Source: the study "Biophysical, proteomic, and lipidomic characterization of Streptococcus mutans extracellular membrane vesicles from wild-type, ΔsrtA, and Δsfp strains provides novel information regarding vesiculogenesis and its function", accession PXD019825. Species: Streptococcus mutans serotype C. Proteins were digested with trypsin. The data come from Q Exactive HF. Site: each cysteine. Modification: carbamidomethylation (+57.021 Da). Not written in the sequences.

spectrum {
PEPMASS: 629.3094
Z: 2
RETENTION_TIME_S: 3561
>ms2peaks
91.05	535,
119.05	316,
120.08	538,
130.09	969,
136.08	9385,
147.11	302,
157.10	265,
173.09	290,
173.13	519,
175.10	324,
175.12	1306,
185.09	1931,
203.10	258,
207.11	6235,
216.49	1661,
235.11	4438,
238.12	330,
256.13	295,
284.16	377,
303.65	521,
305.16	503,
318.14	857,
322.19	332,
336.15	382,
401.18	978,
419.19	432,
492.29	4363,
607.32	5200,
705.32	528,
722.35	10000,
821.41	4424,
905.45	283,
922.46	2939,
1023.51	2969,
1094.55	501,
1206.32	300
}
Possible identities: {"YATTVN[Deamidated]DGIFR": "99%"}
Explained intensity: 88%
Source protein: Formate acetyltransferase (pfl, Q59934)
Location: 141-151
Protein's organism: Streptococcus mutans
Order not shown by the fragments: G8-I9
Fragment annotation:
ion	m/z
y1 +R	175.12
y2 +F	322.19
y4 +GI	492.29
y5 +D	607.32
y6 +N[Deamidated]	722.35
y7 +V	821.41
y8 +T	922.46
y9 +T	1023.51
y10 +A	1094.55
b2 +YA	235.11
b3 +T	336.15
y2-NH3	305.16
y6-NH3	705.32
b3-H2O	318.14
b4-H2O	419.19
a2	207.11
AT internal	173.09
TT-H2O internal	185.09
TT internal	203.10
F immonium	120.08
Y immonium	136.08